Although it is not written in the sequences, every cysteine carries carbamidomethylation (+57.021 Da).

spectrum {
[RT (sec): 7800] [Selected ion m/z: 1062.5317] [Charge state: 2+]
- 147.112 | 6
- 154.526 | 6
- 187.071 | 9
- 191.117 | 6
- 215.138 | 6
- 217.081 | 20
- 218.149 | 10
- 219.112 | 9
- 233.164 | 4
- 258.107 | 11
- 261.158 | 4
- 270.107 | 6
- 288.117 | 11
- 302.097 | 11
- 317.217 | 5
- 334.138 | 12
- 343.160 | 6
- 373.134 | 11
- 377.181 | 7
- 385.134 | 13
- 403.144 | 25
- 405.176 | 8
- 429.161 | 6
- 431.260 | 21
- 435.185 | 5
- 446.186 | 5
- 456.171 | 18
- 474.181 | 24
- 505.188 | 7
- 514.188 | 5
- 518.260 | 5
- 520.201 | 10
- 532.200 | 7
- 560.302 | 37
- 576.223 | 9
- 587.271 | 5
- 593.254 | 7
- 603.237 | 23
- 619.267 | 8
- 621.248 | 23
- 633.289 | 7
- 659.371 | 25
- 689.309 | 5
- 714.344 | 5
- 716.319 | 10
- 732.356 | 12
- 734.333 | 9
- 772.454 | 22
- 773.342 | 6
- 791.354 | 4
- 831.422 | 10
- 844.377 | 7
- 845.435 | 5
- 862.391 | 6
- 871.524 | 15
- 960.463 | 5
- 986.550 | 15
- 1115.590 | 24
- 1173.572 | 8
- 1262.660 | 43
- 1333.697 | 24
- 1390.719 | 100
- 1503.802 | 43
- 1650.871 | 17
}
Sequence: TDADAFLGAFQ[+0.9840]DVLVENVAK (firm, 99%)
PTMs: deamidation on Q11
Monoisotopic mass: 2123.0423 Da
Share of listed intensity explained: 84%
Cleavages seen: 18 of 19
Interpreted peaks: 147.112: y1 | 218.149: y2 | 317.217: y3 | 431.260: y4 | 560.302: y5 | 659.371: y6 | 772.454: y7 | 871.524: y8 | 986.550: y9 | 1115.590: y10 | 1262.660: y11 | 1333.697: y12 | 1390.719: y13 | 1503.802: y14 | 1650.871: y15 | 217.081: b2 | 288.117: b3 | 403.144: b4 | 474.181: b5 | 621.248: b6 | 734.333: b7 | 791.354: b8 | 862.391: b9 | 270.107: b3-H2O | 385.134: b4-H2O | 456.171: b5-H2O | 603.237: b6-H2O | 716.319: b7-H2O | 773.342: b8-H2O | 844.377: b9-H2O | 446.186: a5 | 593.254: a6 | 187.071: DA internal | 191.117: AF-CO internal | 219.112: AF internal | 233.164: FL-CO internal | 258.107: ADA internal | 261.158: FL internal | 302.097: DAD internal | 334.138: DAF internal | 343.160: VEN internal | 373.134: DADA internal | 405.176: ADAF internal

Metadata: Enzymatic digestion was performed using trypsin. Mass spectrometer Q Exactive Plus, fragmentation HCD.